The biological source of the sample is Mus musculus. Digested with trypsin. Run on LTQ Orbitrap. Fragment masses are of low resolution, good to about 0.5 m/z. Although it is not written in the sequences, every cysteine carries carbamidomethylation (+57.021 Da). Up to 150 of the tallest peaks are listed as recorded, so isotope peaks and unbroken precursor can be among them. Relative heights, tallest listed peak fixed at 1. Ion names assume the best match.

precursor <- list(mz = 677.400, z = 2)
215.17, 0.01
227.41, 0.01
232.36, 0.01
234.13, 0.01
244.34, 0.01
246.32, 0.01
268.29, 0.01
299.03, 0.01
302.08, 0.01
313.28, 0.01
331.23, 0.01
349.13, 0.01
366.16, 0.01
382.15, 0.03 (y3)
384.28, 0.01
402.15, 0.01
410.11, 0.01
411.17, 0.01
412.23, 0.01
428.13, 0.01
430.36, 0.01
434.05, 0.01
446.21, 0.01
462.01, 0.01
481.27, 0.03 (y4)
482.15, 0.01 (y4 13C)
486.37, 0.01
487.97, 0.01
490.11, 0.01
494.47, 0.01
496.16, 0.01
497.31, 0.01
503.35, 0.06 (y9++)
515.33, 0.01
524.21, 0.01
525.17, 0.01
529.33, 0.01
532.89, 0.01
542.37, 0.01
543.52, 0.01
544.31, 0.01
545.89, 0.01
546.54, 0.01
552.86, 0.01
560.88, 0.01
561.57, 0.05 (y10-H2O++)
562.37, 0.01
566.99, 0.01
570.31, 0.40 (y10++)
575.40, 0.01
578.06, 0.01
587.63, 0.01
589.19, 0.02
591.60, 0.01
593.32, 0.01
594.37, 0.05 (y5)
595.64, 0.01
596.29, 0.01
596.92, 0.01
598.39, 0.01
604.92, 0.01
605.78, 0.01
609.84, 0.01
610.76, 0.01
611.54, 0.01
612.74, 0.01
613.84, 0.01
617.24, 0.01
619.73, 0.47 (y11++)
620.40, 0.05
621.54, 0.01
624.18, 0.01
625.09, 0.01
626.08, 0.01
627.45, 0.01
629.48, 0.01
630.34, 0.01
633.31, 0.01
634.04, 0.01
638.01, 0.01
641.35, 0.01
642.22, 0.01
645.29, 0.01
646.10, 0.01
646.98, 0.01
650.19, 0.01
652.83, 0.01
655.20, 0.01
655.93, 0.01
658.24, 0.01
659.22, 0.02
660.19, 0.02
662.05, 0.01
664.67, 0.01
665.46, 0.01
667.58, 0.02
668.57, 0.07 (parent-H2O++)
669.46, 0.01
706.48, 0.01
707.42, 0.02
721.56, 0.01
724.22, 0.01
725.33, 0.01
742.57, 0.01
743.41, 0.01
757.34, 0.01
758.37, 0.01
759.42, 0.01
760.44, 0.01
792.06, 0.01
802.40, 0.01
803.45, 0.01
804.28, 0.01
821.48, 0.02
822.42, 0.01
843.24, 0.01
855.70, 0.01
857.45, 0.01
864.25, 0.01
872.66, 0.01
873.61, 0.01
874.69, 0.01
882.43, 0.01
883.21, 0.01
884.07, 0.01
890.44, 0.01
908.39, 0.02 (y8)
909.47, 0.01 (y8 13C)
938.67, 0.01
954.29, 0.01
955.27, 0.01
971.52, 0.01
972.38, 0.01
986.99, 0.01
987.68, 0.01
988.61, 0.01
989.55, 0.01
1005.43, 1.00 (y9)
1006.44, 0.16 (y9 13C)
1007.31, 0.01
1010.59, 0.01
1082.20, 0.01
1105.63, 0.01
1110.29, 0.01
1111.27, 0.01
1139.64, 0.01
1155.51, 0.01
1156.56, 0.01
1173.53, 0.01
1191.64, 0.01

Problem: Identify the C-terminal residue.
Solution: Arginine, written R.

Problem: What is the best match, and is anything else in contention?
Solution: DVK[Label:13C(6)]PSNILVNSR[Label:13C(6)]
Reliability: very strong, 99%

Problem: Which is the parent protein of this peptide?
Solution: Dual specificity mitogen-activated protein kinase kinase 1 (Map2k1, P31938), residues 190 to 201 (other genes whose proteins hold it: 1).

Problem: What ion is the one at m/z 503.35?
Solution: Ion y9++ is the peak at m/z 503.35: the last 9 residues (PSNILVNSR), charge 2+.